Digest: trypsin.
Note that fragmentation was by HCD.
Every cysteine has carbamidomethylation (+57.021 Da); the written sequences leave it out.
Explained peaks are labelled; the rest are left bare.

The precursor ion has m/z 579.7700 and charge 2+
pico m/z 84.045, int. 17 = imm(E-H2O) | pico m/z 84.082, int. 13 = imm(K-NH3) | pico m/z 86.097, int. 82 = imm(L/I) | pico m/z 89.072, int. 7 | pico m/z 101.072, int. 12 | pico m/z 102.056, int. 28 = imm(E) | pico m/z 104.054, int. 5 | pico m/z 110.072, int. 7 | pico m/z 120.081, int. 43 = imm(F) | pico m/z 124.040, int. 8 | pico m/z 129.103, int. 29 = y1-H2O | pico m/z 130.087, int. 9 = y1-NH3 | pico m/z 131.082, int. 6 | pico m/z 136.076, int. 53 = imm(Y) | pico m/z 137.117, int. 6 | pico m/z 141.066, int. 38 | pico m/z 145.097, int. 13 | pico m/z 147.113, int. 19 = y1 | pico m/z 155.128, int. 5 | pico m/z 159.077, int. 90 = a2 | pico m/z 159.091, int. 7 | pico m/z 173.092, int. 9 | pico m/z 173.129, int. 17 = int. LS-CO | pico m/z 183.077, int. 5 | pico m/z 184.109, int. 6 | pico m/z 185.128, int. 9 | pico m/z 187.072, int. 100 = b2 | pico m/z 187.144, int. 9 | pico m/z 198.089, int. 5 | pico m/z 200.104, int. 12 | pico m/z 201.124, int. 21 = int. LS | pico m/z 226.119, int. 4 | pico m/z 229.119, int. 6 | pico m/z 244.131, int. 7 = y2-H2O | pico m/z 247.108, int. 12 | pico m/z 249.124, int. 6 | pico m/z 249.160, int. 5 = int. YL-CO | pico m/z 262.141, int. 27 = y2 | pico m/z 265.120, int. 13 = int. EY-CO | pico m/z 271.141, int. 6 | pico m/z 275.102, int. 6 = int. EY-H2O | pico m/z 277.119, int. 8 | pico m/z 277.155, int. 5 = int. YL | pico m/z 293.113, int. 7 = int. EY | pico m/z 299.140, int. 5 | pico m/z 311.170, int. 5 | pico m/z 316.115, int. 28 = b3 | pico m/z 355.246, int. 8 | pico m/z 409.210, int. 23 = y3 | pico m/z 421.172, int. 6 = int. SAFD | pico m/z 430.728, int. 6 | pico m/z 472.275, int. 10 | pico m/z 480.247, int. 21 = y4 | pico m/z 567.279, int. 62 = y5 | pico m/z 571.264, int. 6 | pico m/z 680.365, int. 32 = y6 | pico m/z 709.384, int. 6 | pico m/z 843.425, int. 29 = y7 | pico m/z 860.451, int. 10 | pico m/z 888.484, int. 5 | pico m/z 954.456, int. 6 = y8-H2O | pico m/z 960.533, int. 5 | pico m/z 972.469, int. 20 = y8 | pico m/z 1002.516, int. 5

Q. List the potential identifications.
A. GEEYLSAFDK (almost certain, 99%)

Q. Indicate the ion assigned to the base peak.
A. The signal at m/z 187.072 corresponds to b2, namely the first 2 residues (GE), charge 1+.